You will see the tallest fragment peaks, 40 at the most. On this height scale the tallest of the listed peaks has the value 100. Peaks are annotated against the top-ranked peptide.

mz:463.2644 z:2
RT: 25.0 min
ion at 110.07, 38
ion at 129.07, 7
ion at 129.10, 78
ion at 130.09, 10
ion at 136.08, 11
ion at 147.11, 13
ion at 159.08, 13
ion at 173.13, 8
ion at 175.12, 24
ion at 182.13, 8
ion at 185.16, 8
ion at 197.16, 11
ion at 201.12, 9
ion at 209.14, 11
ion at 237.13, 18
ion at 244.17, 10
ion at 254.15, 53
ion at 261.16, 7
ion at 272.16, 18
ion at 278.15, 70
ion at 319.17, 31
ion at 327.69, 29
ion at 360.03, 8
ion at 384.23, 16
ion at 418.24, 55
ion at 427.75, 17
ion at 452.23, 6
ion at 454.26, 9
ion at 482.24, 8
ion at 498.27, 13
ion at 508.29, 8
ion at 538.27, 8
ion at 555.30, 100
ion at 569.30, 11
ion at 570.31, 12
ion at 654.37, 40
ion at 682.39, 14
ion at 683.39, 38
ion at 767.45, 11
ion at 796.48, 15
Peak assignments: y1 at 175.12, y3 at 319.17, y4 at 418.24, y5 at 555.30, y5++ at 278.15, y6 at 654.37, y6++ at 327.69, y7 at 767.45, y7++ at 384.23, y8++ at 427.75, b2 at 159.08, b3 at 272.16, b5 at 508.29, y5-NH3 at 538.27, b3-H2O at 254.15, a3 at 244.17, parent-H2O++ at 454.26, internal-SL-CO at 173.13, internal-SL at 201.12, internal-VH-CO at 209.14, internal-VH at 237.13, immonium H at 110.07
Proposed peptide: ASLVHVGSR, fairly high, 90%; alternatively GTLRPPER, very low, 5%
Another sequence also explains some of the peaks.
Modified residues: none
Chemical formula: C39H68N14O12
Monoisotopic mass: 924.5141 Da
Share of listed intensity explained: 68%
Residues the ladder does not order: G7-S8

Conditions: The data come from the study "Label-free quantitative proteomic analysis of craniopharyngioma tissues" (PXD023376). Sample organism: Homo sapiens. Sample conditions: material: tumor tissue; clinical group: adamantinomatous craniopharyngioma. Proteolytic enzyme: trypsin. Recorded with HCD fragmentation (instrument: Q Exactive Plus).